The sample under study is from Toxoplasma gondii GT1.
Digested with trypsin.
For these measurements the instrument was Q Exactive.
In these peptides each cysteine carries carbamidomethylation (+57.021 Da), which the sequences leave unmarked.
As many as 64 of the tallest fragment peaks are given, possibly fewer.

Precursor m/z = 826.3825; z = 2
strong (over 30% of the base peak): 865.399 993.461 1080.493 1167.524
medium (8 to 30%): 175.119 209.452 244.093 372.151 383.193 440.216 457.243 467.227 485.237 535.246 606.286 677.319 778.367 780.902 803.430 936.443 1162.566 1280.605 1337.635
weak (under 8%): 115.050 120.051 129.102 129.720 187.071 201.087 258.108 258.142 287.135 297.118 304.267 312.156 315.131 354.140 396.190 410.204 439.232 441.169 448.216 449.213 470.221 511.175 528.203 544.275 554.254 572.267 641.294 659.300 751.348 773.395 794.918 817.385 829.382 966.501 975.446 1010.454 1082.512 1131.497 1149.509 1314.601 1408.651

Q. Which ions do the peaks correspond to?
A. 115.050 = b2, 175.119 = y1, 187.071 = int. GE, 201.087 = int. EA, 244.093 = b3, 258.108 = int. GEA, 287.135 = y2-17, 297.118 = b4-18, 315.131 = b4, 354.140 = b5-18, 372.151 = b5, 448.216 = y4, 457.243 = a6, 467.227 = b6-18, 485.237 = b6, 535.246 = y5, 544.275 = a7, 554.254 = b7-18, 572.267 = b7, 606.286 = y6, 641.294 = b8-18, 659.300 = b8, 677.319 = y7, 778.367 = y8, 865.399 = y9, 936.443 = y10, 975.446 = b12, 993.461 = y11, 1080.493 = y12, 1149.509 = y13-18, 1167.524 = y13, 1280.605 = y14, 1337.635 = y15

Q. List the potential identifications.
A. GGEAGLSSGASTAASGSER
Posterior probability: 0.99

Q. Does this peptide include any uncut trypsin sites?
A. Missed cleavages: none.